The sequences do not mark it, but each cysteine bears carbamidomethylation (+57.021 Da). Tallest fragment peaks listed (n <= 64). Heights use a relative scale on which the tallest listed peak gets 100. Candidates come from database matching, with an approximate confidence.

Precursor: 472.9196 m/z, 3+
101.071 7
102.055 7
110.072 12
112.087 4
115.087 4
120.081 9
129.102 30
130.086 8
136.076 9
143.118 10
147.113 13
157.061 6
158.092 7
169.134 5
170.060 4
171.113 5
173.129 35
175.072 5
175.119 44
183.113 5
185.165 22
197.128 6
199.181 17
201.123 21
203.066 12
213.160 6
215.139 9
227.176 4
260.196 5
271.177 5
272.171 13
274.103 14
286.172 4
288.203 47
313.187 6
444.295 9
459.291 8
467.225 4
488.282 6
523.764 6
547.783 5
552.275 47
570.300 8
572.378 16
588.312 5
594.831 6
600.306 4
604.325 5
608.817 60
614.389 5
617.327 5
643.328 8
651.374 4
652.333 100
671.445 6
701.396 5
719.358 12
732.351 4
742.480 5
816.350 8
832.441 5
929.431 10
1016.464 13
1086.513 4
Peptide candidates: {"ISLGGTRDEAEIR": 0.99}
Chemical formula: C58H101N19O22
Calculated monoisotopic mass: 1415.7369 Da
Intensity explained: 53%
Backbone bonds with an ion: 9 of 12
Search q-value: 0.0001
Measured neutral mass: 1415.737 Da
Peaks accounted for: y1+ (175.119) | y2+ (288.203) | y4+ (488.282) | y5+ (617.327) | y6+ (732.351) | y9++ (523.764) | y10++ (552.275) | y11++ (608.817) | y12++ (652.333) | b2+ (201.123) | y1-NH3+ (158.092) | y2-NH3+ (271.177) | y10-NH3+ (1086.513) | y12-H2O++ (643.328) | b2-H2O+ (183.113) | a2+ (173.129) | internal LG-CO (143.118) | internal LG (171.113) | imm. E (102.055) | imm. R-NH3 (112.087)

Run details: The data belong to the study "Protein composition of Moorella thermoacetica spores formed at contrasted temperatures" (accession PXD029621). organism=Moorella thermoacetica ATCC 39073. The sample: strain: ATCC 39073; material: spores; treatment: sporulation at 55 °C; medium: meat liver agar; extract: total spore protein extract. For digestion, trypsin was used. Recorded with HCD fragmentation (instrument: Exactive Plus).